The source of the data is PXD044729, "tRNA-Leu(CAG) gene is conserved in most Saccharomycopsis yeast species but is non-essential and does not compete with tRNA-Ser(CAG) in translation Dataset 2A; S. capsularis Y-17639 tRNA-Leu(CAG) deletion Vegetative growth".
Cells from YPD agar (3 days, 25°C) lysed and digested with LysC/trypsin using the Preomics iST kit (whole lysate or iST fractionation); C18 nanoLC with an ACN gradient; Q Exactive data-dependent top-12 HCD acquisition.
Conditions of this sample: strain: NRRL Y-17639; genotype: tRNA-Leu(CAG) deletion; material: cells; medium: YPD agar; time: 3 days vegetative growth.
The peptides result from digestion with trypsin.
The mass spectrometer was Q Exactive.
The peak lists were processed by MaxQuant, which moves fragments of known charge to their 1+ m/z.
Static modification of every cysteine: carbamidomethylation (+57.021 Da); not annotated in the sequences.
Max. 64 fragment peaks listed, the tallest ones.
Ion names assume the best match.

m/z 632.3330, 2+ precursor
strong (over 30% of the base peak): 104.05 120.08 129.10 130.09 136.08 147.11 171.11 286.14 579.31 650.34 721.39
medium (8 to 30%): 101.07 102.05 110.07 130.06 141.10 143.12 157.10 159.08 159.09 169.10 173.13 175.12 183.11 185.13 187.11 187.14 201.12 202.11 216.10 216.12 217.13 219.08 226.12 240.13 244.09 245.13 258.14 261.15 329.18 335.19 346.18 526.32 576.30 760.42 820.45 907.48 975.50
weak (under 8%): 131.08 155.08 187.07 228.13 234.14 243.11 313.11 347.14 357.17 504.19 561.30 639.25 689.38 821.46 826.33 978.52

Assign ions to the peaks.
147.11 (y1 +K), 234.14 (y2 +S), 335.19 (y3 +T), 579.31 (y5 +PF), 650.34 (y6 +A), 721.39 (y7 +A), 820.45 (y8 +V), 907.48 (y9 +S), 978.52 (y10 +A), 171.11 (b2 +LG), 286.14 (b3 +D), 357.17 (b4 +A), 129.10 (y1-H2O), 130.09 (y1-NH3), 561.30 (y5-H2O), 143.12 (a2), 258.14 (a3), 329.18 (a4), 131.08 (int. AS-CO), 141.10 (int. AP-CO), 159.08 (int. AS), 169.10 (int. AP), 187.07 (int. DA), 187.11 (int. SV), 217.13 (int. PF-CO), 240.13 (int. AAP), 244.09 (int. GDA), 245.13 (int. PF), 346.18 (int. PFT), 120.08 (immonium F)

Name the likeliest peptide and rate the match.
LGDASVAAPFTSK
Confidence: firm